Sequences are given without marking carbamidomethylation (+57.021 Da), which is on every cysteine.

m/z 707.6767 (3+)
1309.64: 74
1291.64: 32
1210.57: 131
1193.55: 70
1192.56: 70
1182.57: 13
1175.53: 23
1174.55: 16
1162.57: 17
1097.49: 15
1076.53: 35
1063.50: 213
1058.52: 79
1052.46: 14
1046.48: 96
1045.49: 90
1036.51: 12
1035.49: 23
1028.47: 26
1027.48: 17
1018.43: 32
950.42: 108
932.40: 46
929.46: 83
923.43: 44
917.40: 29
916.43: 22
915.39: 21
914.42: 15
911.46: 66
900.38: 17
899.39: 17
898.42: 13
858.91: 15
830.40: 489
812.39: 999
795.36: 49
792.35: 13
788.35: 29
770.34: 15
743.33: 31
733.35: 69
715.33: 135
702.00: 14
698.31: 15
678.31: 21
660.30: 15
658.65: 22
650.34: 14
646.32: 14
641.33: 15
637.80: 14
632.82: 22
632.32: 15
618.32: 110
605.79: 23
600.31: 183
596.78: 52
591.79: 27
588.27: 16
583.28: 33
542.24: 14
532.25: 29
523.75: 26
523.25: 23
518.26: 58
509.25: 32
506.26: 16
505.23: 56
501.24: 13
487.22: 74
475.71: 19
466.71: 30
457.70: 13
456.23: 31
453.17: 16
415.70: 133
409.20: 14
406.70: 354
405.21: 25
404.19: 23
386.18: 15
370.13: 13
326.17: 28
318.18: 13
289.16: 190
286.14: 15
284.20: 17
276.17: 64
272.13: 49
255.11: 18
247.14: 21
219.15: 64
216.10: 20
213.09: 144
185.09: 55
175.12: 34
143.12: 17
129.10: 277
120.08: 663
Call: unassigned
Neutral mass: 2120.008 Da

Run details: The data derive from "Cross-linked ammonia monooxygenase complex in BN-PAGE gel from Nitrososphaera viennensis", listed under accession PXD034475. The sample comes from Nitrososphaera viennensis EN76. Recorded for this sample: strain: EN76; material: membrane protein complex (ammonia monooxygenase band); treatment: DSSO cross-linking; medium: freshwater medium with ammonium chloride and pyruvate, continuous culture; extract: DDM membrane extract, BN-PAGE band 7. Peptides were produced with trypsin as the protease. Instrument and fragmentation method: Q Exactive HF, HCD.